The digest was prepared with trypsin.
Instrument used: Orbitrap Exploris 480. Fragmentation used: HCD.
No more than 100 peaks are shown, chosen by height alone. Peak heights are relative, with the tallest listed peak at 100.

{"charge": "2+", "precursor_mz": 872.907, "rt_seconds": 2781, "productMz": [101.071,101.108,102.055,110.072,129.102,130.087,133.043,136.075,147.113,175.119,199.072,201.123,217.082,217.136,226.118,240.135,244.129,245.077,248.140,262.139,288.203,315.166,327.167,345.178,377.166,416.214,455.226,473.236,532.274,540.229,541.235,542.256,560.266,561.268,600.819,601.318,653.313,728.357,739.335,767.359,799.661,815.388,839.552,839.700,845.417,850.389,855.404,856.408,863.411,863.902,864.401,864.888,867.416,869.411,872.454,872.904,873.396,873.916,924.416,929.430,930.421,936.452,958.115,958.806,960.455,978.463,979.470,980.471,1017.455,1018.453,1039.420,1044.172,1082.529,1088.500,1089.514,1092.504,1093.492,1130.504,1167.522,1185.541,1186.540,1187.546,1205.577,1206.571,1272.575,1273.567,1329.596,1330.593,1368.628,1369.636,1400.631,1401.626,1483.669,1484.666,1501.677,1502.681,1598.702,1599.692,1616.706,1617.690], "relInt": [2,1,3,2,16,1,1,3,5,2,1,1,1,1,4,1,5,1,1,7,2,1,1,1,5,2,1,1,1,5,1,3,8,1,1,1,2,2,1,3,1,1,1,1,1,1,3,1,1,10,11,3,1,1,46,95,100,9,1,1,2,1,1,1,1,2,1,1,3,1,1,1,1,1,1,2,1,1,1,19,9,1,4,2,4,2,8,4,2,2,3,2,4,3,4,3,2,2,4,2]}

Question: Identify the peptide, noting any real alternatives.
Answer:
#1 KDTAGSPASYNLYDDK (99%)

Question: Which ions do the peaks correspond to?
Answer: 872.904 p++, 1185.541 y10, 129.102 y1-H2O, 864.401 p-H2O++ M+1, 863.902 p-H2O++, 1186.540 y10 M+1, 560.266 b6, 1329.596 y12, 262.139 y2, 244.129 b2, 147.113 y1, 540.229 y4, 377.166 y3, 1483.669 b14, 1501.677 y14, 1330.593 y12 M+1, 226.118 b2-H2O, 1205.577 b12, 1616.706 y15, 1272.575 y11, 542.256 b6-H2O, 767.359 y6, 1400.631 y13, 136.075 Imm-Y, 1017.455 y8, 1484.666 b14 M+1, 1502.681 y14 M+1, 1092.504 b11, 416.214 b4, 1598.702 b15, 1206.571 b12 M+1, 653.313 y5, 728.357 b8, 930.421 y7, 1401.626 y13 M+1, 1187.546 y10 M+2, 473.236 b5, 217.082 internal DT, 1088.500 y9, 1018.453 y8 M+1, 815.388 b9, 561.268 b6 M+1, 130.087 y1-NH3, 345.178 b3, 101.108 a1, 532.274 a6, 541.235 y4 M+1, 327.167 b3-H2O, 199.072 internal DT-H2O, 455.226 b5-H2O, 1167.522 y10-H2O

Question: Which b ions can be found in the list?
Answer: b2, b3, b4, b5, b6, b8, b9, b11, b12, b14 and b15.

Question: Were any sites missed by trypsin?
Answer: 1 missed: after K1.